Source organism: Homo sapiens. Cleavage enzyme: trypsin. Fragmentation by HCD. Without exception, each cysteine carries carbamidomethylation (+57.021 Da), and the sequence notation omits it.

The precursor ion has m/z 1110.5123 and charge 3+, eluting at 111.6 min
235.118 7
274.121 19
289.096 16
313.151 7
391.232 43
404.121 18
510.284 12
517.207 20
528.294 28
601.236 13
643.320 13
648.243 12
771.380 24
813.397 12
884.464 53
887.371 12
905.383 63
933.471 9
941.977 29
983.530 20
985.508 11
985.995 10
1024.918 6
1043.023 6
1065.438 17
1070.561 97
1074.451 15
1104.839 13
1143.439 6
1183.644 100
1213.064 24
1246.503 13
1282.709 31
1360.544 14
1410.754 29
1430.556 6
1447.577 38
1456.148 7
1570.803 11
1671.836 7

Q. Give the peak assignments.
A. y3 at 391.232, y4 at 528.294, y5 at 643.320, y6 at 771.380, y7 at 884.464, y8 at 983.530, y9 at 1070.561, y10 at 1183.644, y11 at 1282.709, y12 at 1410.754, y13 at 1570.803, y14 at 1671.836, y16(2+) at 941.977, y21(2+) at 1213.064, b2 at 274.121, b4 at 517.207, b5 at 648.243, b7 at 905.383, b10 at 1246.503, b11 at 1360.544, b12 at 1447.577, y4-H2O at 510.284, y16-NH3(2+) at 933.471, y25-NH3(2+) at 1456.148, b7-H2O at 887.371, b12-NH3 at 1430.556, b18-NH3(2+) at 1065.438, p-NH3(3+) at 1104.839, internal HP at 235.118, internal CQ at 289.096, internal PNT at 313.151, internal CQD at 404.121, internal PNTCQ at 601.236

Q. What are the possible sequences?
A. ICQDMKEPEDNSPNTCQVISVIQDHPFK [very strong]